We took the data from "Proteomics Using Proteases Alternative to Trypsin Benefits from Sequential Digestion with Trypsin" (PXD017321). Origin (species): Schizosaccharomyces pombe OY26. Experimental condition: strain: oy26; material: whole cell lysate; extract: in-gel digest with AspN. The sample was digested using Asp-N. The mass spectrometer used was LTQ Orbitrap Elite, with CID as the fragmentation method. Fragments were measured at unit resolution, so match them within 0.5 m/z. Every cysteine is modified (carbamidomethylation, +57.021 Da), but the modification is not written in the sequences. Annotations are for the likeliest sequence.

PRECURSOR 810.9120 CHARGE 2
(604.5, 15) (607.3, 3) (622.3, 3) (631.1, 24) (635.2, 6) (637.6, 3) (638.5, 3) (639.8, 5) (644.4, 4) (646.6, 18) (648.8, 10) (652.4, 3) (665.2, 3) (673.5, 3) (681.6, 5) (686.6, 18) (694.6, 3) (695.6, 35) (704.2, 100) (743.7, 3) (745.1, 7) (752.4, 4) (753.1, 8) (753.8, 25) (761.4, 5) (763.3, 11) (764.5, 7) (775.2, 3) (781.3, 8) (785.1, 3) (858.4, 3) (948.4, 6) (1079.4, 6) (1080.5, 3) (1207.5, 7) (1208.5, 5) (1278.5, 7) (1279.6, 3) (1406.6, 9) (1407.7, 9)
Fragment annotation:
- 604.5: b10++
- 607.3: a5
- 635.2: b5
- 704.2: b12++
- 753.8: y13++
- 763.3: b6
- 858.4: y8
- 948.4: b8
- 1079.4: b9
- 1080.5: b9 iso1
- 1207.5: b10
- 1208.5: b10 iso1
- 1278.5: b11
- 1279.6: b11 iso1
- 1406.6: b12
- 1407.7: b12 iso1
Proposed peptide: DRESFKGQMKAQPV (prob. 99%)
Bonds covered: 8 of 13
Source protein: Putative ATP-dependent RNA helicase ste13 (ste13, Q09181)
Taxon: Schizosaccharomyces pombe
Precursor neutral mass: 1619.809 Da